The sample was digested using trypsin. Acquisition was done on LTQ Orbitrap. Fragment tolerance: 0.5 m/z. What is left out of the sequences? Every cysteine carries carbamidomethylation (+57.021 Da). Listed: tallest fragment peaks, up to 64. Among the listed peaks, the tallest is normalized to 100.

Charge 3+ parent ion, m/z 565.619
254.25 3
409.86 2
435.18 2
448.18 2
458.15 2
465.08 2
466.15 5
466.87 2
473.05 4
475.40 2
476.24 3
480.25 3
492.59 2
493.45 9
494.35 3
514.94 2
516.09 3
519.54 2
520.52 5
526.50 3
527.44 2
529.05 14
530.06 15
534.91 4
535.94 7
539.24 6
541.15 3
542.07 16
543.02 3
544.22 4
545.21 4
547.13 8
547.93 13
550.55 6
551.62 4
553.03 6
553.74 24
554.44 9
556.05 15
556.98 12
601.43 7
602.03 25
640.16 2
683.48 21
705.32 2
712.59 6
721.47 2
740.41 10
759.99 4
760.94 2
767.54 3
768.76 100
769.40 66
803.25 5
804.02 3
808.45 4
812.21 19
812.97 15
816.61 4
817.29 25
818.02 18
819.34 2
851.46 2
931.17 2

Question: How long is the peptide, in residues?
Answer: 16 residues.

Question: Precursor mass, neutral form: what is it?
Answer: Neutral mass = 3 × (m/z − 1.00728) = 1693.835 Da.

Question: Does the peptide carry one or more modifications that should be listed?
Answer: Yes. Mods: a heavy SILAC label on K16.

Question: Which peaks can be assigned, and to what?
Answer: 254.25 y2, 480.25 y4, 602.03 y11^2, 683.48 y12^2, 740.41 y13^2, 768.76 y14^2, 812.21 y15^2, 493.45 b5, 721.47 b14^2, 476.24 b5-NH3, 547.13 b6-NH3, 542.07 y15^3 or b11-H2O^2, 494.35 b5 13C

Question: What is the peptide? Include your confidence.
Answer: ASGNYATVISHNPETK(+6.02)
Estimated probability: 99%